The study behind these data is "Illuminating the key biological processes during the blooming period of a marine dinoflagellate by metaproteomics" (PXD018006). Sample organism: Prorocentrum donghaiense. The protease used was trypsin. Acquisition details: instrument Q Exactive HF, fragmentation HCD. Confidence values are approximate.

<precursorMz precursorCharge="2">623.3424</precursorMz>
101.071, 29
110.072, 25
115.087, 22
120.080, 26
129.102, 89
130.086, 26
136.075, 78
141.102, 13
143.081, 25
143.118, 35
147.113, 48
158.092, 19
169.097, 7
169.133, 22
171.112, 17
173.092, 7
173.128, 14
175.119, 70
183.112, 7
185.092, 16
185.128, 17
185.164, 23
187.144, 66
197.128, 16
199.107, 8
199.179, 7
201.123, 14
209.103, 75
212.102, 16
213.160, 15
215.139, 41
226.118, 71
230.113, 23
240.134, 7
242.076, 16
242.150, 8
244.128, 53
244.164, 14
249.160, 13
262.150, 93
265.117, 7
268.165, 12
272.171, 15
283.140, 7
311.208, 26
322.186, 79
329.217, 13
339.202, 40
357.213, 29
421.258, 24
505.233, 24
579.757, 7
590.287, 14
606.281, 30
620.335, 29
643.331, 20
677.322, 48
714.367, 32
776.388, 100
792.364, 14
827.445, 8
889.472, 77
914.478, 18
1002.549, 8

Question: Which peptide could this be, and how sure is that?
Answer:
1. AATIIVATGADSR - 0.99

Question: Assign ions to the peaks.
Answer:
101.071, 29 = n/a
110.072, 25 = n/a
115.087, 22 = a2
120.080, 26 = n/a
129.102, 89 = n/a
130.086, 26 = n/a
136.075, 78 = n/a
141.102, 13 = n/a
143.081, 25 = b2
143.118, 35 = n/a
147.113, 48 = n/a
158.092, 19 = y1-NH3
169.097, 7 = n/a
169.133, 22 = n/a
171.112, 17 = n/a
173.092, 7 = n/a
173.128, 14 = n/a
175.119, 70 = y1
183.112, 7 = n/a
185.092, 16 = n/a
185.128, 17 = n/a
185.164, 23 = n/a
187.144, 66 = n/a
197.128, 16 = n/a
199.107, 8 = n/a
199.179, 7 = n/a
201.123, 14 = n/a
209.103, 75 = n/a
212.102, 16 = int ATG-H2O
213.160, 15 = n/a
215.139, 41 = n/a
226.118, 71 = b3-H2O
230.113, 23 = int ATG
240.134, 7 = n/a
242.076, 16 = n/a
242.150, 8 = n/a
244.128, 53 = b3
244.164, 14 = n/a
249.160, 13 = n/a
262.150, 93 = y2
265.117, 7 = n/a
268.165, 12 = n/a
272.171, 15 = n/a
283.140, 7 = n/a
311.208, 26 = n/a
322.186, 79 = n/a
329.217, 13 = a4
339.202, 40 = b4-H2O
357.213, 29 = b4
421.258, 24 = n/a
505.233, 24 = y5
579.757, 7 = n/a
590.287, 14 = n/a
606.281, 30 = y6
620.335, 29 = n/a
643.331, 20 = n/a
677.322, 48 = y7
714.367, 32 = n/a
776.388, 100 = y8
792.364, 14 = n/a
827.445, 8 = n/a
889.472, 77 = y9
914.478, 18 = n/a
1002.549, 8 = y10